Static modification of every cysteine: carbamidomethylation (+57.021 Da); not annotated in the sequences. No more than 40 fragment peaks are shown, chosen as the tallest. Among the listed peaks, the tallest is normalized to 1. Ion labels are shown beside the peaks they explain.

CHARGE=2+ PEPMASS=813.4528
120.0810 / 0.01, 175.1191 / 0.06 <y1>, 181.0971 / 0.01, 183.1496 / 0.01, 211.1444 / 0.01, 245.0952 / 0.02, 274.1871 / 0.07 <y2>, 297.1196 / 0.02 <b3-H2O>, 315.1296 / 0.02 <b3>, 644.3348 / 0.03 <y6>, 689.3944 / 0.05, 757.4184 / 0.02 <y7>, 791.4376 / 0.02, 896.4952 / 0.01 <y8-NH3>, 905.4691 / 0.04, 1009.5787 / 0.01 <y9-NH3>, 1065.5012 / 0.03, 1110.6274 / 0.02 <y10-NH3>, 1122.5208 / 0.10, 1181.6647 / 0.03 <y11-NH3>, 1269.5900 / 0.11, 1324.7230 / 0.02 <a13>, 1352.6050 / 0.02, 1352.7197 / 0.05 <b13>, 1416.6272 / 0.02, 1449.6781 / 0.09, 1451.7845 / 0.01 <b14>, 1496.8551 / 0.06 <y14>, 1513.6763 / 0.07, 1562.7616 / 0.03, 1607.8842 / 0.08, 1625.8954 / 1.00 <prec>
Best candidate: EGQLATLRLPSGEVR
Confidence in the match: good, 90%
Close rivals: none in contention
Modified residues: none; Chemical formula: C69H120N22O23; Calculated mass: 1624.8897 Da; Mass error: +0.8 ppm; Bonds covered: 6 of 14; Protein: Large ribosomal subunit protein uL2c (rpl2, P60407); Neutral mass: 1624.891 Da
Apparently also in the isolation window: LPM(+15.99)FGCTDSSQVLR/2 at m/z 813.88, with 211.14 [b2]; 689.39 [y6]; 905.47 [y8]; 1065.50 [y9]; 1122.52 [y10]; 1269.59 [y11]; 1416.63 [y12]; 1513.68 [y13]

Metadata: The study examines the role of acylamino acid-releasing enzymes (AARE), proteases acting on oxidized proteins, in plant ageing in the moss Physcomitrella and in Arabidopsis. Proteomics here covers immunoprecipitations of Citrine-tagged PpAARE isoforms from Physcomitrella protonema to identify the tagged protein and its interaction partners, including other AARE isoforms. Cleaved with trypsin. The spectra were recorded on Q Exactive.